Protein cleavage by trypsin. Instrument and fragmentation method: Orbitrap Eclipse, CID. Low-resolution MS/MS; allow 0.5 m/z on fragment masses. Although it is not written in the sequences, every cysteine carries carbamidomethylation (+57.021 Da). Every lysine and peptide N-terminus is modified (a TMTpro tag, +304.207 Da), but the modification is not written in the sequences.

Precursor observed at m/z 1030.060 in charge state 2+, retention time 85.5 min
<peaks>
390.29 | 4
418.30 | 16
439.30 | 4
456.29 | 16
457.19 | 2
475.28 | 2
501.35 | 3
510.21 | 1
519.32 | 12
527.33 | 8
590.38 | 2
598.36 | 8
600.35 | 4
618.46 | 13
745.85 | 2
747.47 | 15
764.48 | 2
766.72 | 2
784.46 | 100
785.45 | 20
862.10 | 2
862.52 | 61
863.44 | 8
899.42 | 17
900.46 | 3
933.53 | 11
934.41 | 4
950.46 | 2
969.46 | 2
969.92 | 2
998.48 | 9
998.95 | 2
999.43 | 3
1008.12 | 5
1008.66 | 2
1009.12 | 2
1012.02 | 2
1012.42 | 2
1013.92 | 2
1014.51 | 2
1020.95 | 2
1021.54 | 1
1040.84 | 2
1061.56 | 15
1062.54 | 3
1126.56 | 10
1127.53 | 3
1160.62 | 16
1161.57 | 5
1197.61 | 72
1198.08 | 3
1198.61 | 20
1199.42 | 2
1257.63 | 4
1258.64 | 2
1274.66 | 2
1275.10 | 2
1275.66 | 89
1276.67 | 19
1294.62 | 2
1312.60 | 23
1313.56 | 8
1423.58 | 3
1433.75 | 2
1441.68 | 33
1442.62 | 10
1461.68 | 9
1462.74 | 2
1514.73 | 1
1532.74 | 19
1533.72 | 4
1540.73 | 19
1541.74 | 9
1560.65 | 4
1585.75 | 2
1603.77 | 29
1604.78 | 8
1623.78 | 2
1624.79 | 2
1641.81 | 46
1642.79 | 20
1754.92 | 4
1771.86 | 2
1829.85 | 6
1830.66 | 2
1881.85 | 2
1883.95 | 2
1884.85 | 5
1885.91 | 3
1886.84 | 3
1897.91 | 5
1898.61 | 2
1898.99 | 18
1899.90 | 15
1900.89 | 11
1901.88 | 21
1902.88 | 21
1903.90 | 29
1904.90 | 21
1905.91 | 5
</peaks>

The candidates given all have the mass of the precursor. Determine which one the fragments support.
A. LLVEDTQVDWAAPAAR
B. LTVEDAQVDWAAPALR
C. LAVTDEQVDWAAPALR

(B)
A count of matched b and y ions gives 4 for A, 26 for B and 19 for C.

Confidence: 0.99
Ion assignments: a1 = 390.29; b1 = 418.30; y4-NH3 = 439.30; y4 = 456.29; y4 isotope = 457.19; b2-H2O = 501.35; b2 = 519.32; y5 = 527.33; a3 = 590.38; y6 = 598.36; b3-H2O = 600.35; b3 = 618.46; b4 = 747.47; y7 = 784.46; y7 isotope = 785.45; b5 = 862.52; b5 isotope = 863.44; y8 = 899.42; y8 isotope = 900.46; b6 = 933.53; b6 isotope = 934.41; y9 = 998.48; prec-H2O(2+) = 1020.95; b7 = 1061.56; b7 isotope = 1062.54; y10 = 1126.56; y10 isotope = 1127.53; b8 = 1160.62; b8 isotope = 1161.57; y11 = 1197.61; b9-H2O = 1257.63; b9 = 1275.66; b9 isotope = 1276.67; y12-H2O = 1294.62; y12 = 1312.60; y12 isotope = 1313.56; y13-H2O = 1423.58; a10 = 1433.75; y13 = 1441.68; y13 isotope = 1442.62; b10 = 1461.68; b10 isotope = 1462.74; b11-H2O = 1514.73; b11 = 1532.74; b11 isotope = 1533.72; y14 = 1540.73; y14 isotope = 1541.74; b12-H2O = 1585.75; b12 = 1603.77; b12 isotope = 1604.78; y15-H2O = 1623.78; y15 = 1641.81; y15 isotope = 1642.79; b14-NH3 = 1754.92; b14 = 1771.86; b15 = 1884.85; b15 isotope = 1885.91